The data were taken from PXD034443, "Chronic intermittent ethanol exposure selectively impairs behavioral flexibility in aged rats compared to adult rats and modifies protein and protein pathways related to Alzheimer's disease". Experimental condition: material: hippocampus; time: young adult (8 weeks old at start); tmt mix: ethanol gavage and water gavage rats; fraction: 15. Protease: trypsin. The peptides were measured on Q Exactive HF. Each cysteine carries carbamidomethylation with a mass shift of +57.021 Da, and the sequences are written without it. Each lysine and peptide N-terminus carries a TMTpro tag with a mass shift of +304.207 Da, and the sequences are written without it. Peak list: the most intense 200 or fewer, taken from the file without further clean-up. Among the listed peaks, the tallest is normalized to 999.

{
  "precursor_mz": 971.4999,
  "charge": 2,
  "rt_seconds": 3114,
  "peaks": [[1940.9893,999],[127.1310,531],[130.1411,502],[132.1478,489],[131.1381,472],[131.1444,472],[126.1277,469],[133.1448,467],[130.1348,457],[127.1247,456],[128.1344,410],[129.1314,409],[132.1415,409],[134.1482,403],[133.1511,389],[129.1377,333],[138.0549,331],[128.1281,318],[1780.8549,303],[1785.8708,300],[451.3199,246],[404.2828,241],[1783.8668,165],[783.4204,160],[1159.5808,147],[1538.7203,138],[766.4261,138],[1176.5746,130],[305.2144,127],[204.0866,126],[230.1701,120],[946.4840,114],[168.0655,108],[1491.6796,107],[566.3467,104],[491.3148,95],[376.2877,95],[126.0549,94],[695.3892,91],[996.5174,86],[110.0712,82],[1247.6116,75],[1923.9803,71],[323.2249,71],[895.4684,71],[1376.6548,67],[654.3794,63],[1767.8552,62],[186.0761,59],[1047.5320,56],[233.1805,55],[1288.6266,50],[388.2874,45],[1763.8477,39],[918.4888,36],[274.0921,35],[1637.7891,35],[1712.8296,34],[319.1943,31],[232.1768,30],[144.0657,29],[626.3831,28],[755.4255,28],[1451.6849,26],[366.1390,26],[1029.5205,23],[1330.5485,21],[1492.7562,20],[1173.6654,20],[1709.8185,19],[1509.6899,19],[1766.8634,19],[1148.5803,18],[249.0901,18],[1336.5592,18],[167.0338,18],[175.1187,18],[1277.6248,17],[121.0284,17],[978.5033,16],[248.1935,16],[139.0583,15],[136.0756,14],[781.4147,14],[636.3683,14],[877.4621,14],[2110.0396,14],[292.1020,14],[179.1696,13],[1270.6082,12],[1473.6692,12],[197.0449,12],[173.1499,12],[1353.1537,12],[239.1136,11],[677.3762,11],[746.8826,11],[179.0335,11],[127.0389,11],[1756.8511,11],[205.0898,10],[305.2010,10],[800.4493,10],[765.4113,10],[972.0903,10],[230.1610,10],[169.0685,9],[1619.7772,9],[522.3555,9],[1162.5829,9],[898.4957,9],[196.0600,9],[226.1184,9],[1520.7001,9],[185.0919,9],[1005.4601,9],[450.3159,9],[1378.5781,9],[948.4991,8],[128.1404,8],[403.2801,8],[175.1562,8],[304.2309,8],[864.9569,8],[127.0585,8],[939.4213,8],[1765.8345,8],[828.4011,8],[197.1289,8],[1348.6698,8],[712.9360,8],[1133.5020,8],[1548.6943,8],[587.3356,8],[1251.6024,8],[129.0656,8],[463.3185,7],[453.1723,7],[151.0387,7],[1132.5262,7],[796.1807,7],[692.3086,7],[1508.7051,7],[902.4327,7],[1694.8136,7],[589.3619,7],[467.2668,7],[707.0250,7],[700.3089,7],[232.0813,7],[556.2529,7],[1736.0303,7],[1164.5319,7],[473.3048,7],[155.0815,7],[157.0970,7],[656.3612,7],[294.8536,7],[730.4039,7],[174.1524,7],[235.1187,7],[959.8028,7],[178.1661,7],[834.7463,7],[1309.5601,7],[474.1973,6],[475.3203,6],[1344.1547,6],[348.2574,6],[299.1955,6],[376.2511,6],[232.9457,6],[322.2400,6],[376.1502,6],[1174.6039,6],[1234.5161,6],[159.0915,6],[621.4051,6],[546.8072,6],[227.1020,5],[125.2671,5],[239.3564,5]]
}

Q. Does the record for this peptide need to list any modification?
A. No modifications to list.

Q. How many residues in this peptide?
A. The peptide has 11 residues.

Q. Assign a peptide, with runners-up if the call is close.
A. VSYEYTEAEDK, confident, 99%

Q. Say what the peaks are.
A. 127.1310 -> reporter ion | 130.1411 -> reporter ion | 132.1478 -> reporter ion | 131.1381 -> reporter ion | 131.1444 -> reporter ion | 126.1277 -> reporter ion | 133.1448 -> reporter ion | 130.1348 -> reporter ion | 127.1247 -> reporter ion | 128.1344 -> reporter ion | 129.1314 -> reporter ion | 132.1415 -> reporter ion | 134.1482 -> reporter ion | 133.1511 -> reporter ion | 129.1377 -> reporter ion | 128.1281 -> reporter ion | 451.3199 -> y1+ | 404.2828 -> b1+ | 783.4204 -> b4+ | 1159.5808 -> y7+ | 1538.7203 -> y10+ | 766.4261 -> y4+ | 1176.5746 -> b7+ | 305.2144 -> intact tag | 946.4840 -> b5+ | 1491.6796 -> b10+ | 566.3467 -> y2+ | 491.3148 -> b2+ | 376.2877 -> a1+ | 695.3892 -> y3+ | 996.5174 -> y6+ | 1247.6116 -> b8+ | 895.4684 -> y5+ | 1376.6548 -> b9+ | 654.3794 -> b3+ | 1047.5320 -> b6+ | 1288.6266 -> y8+ | 918.4888 -> a5+ | 626.3831 -> a3+ | 755.4255 -> a4+ | 1451.6849 -> y9+ | 1029.5205 -> b6-H2O+ | 1148.5803 -> a7+ | 978.5033 -> y6-H2O+ | 136.0756 -> immonium Y | 636.3683 -> b3-H2O+ | 877.4621 -> y5-H2O+ | 1270.6082 -> y8-H2O+ | 1473.6692 -> b10-H2O+ | 677.3762 -> y3-H2O+ | 765.4113 -> b4-H2O+ | 1520.7001 -> y10-H2O+ | 128.1404 -> reporter ion | 463.3185 -> a2+ | 473.3048 -> b2-H2O+

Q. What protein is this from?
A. Calcium-activated potassium channel subunit beta-4 (Kcnmb4, Q9ESK8), residues 6 to 16.

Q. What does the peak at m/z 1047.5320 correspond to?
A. Identity of m/z 1047.5320: b6+ - the first 6 residues (VSYEYT), charge 1+.